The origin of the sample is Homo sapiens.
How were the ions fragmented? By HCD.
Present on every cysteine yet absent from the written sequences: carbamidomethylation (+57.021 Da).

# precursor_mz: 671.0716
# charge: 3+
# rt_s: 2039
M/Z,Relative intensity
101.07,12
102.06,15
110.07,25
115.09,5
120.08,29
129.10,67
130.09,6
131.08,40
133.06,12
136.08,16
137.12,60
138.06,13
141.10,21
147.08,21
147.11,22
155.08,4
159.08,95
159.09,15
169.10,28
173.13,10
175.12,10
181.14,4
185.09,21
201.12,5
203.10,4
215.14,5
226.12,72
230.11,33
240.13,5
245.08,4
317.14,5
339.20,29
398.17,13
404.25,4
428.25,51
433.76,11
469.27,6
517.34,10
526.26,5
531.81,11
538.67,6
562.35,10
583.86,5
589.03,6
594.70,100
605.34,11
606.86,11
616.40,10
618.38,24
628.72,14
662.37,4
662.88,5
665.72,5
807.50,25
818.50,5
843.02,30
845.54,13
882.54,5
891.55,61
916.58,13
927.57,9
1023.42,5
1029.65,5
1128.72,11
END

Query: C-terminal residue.
K, that is, lysine.

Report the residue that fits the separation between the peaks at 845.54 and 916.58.
The two peaks differ by 71.04; this matches alanine (A), residue mass 71.04.

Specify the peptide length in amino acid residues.
Residue count: 21.

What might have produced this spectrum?
SAAPAGGDKKVIATKVLGTVK
Match confidence: very high, 99%

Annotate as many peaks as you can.
129.10	y1-H2O
130.09	y1-NH3
131.08	a2
147.11	y1
159.08	b2
226.12	internal PAG
230.11	b3
240.13	internal AAP
398.17	internal PAGGD
404.25	y4
517.34	y5
526.26	internal PAGGDK
594.70	y18^3+
616.40	y6
618.38	y19^3+
807.50	y16^2+
843.02	y17^2+
845.54	y8
882.54	y18-H2O^2+
891.55	y18^2+
916.58	y9
1029.65	y10
1128.72	y11